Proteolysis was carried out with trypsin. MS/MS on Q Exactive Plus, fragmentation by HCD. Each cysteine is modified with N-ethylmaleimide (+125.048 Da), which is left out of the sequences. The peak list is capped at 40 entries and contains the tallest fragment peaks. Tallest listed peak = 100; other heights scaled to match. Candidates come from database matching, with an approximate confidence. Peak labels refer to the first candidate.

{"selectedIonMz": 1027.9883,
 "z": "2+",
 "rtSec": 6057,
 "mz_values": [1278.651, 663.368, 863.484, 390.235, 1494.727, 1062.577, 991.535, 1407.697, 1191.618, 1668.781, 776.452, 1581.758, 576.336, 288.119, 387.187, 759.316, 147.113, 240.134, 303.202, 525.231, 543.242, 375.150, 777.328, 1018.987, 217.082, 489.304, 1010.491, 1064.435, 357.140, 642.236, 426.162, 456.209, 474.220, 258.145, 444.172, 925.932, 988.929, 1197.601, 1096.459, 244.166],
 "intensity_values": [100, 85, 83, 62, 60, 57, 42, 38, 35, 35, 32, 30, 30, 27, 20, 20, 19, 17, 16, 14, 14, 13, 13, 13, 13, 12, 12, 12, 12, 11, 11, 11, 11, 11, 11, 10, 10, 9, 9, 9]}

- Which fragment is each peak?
  147.11: y1; 217.08: internal ES; 240.13: b3-18; 258.15: b3; 288.12: internal SAE; 303.20: y3; 375.15: internal SAES; 387.19: b4; 390.24: y4; 456.21: b5-18; 474.22: b5; 489.30: y5; 543.24: b6-18; 576.34: y6; 663.37: y7; 759.32: b8-18; 776.45: y8; 777.33: b8; 863.48: y9; 925.93: y19-18(2+); 991.54: y10; 1018.99: parent-18(2+); 1062.58: y11; 1064.44: b11; 1191.62: y12; 1278.65: y13; 1407.70: y14; 1494.73: y15; 1581.76: y16; 1668.78: y17

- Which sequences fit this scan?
  #1 VSAESSSESEAQSISSVSGVK: very strong

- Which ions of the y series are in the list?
  y1, y3, y4, y5, y6, y7, y8, y9, y10, y11, y12, y13, y14, y15, y16 and y17.